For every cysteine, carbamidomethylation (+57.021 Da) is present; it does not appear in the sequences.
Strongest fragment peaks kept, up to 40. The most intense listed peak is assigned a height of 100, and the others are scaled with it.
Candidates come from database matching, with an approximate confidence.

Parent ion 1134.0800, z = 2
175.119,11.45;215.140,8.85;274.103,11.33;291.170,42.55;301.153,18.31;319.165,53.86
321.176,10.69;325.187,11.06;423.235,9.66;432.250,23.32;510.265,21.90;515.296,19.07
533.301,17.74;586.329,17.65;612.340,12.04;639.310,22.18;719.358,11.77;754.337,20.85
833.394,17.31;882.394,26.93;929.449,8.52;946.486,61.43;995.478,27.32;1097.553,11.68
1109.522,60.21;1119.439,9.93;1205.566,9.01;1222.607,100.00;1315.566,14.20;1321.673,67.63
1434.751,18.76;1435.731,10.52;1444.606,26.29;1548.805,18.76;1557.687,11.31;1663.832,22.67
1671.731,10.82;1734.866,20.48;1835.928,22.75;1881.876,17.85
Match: [Acetyl]-IYLTADNLVLNLQDESFTR
Probability correct: 99%
PTMs: acetylation on the N-terminus | Matched intensity: 77% | Bonds covered: 16 of 18 | Organism: Homo sapiens | Neutral mass: 2266.145 Da | Stretches of unproven order: I1-Y2, F17-T18
Marked peaks: 175.119 y1+, 215.140 internal-LT, 291.170 a2+, 301.153 b2-H2O+, 319.165 b2+, 423.235 y3+, 432.250 b3+, 510.265 y4+, 533.301 b4+, 586.329 b5-H2O+, 639.310 y5+, 719.358 b6+, 754.337 y6+, 882.394 y7+, 946.486 b8+, 995.478 y8+, 1109.522 y9+, 1222.607 y10+, 1321.673 y11+, 1434.751 y12+, 1548.805 y13+, 1663.832 y14+, 1734.866 y15+, 1835.928 y16+

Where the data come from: Organism: Homo sapiens. Sample details: strain: OVISE; material: cultured cells; genotype: ARID1A mutant with tet-inducible wild-type ARID1A; treatment: vehicle (DMSO); time: 96 h; medium: RPMI 1640 with 10% fetal calf serum. The enzyme used for digestion was trypsin. Fragmentation method: HCD.